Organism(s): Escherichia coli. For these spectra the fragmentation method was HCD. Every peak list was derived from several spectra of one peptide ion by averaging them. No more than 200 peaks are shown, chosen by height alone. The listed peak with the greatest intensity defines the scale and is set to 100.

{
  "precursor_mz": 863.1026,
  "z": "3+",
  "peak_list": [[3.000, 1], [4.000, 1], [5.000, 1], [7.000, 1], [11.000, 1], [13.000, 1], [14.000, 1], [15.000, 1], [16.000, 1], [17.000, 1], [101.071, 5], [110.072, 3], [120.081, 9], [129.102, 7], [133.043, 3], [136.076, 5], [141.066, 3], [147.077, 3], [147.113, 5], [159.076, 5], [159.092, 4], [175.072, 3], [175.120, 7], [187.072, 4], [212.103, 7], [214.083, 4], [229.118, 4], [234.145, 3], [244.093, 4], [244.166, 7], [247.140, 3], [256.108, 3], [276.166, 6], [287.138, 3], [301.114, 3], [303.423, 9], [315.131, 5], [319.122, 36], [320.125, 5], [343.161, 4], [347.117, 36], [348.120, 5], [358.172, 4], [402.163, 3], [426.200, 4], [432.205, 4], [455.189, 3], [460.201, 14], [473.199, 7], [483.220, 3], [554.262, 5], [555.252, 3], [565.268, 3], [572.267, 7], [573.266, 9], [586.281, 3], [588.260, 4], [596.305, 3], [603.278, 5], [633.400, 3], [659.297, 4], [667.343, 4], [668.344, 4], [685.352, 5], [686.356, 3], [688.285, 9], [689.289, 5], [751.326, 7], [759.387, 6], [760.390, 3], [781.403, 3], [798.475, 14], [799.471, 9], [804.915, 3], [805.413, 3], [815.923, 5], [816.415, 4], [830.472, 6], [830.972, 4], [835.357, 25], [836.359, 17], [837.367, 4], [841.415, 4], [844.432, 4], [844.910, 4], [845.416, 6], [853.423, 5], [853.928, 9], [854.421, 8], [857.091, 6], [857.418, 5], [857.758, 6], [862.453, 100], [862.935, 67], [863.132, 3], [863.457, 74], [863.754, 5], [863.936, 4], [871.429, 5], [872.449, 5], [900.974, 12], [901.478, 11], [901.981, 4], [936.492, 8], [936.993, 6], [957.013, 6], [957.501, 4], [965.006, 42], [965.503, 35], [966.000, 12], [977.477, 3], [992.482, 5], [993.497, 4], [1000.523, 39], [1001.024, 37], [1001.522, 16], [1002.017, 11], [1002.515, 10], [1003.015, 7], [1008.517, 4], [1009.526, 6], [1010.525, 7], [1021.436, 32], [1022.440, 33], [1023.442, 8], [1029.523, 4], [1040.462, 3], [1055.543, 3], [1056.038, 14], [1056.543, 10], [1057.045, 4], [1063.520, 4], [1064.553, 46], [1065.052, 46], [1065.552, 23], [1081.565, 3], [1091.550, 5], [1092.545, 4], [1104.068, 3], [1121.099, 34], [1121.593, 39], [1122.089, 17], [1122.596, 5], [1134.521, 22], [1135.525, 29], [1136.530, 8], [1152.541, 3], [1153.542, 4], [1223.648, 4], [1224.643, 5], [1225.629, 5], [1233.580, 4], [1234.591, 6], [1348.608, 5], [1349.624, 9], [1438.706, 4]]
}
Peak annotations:
y1 +R: 175.120
y2 +T: 276.166
y13^2: 759.387
y14^2 +I: 815.923
y16^2 +GI: 900.974
y17^2 +A: 936.492
y18^2 +G: 965.006
y19^2 +A: 1000.523
y20^2 +Q: 1064.553
y21^2 +I: 1121.099
b2 +C[Carbamidomethyl]W: 347.117
b3 +I: 460.201
b4 +Q: 588.260
b5 +A: 659.297
y20-18^2: 1055.543
y20-17^2: 1056.038
a1: 133.043
a2: 319.122
a3: 432.205
p-18^3: 857.091
int AQS: 287.138
immonium Q: 101.071
immonium W: 159.092
a2 isotope: 320.125
b2 isotope: 348.120
y14^2 isotope: 816.415
p-18^3 isotope: 857.418
p-18^3 2nd isotope: 857.758
y16^2 isotope: 901.478
y16^2 2nd isotope: 901.981
y17^2 isotope: 936.993
y18^2 isotope: 965.503
y18^2 2nd isotope: 966.000
y19^2 isotope: 1001.024
y19^2 2nd isotope: 1001.522
y19^2 3rd isotope: 1002.017
y20-17^2 isotope: 1056.543
y20-17^2 2nd isotope: 1057.045
y20^2 isotope: 1065.052
y20^2 2nd isotope: 1065.552
y21^2 isotope: 1121.593
y21^2 2nd isotope: 1122.089
y21^2 3rd isotope: 1122.596
Hits: {"C[Carbamidomethyl]WIQAGAGIIAQSTPERELTETR": "99%"}
Modifications: carbamidomethylation on C1
Molecular formula: C110H179N33O37S
Calculated mass: 2586.2860 Da
Explained intensity: 43%
Cleavages seen: 10 of 22
Stretches of unproven order: C1-W2, G8-I9, A11-E21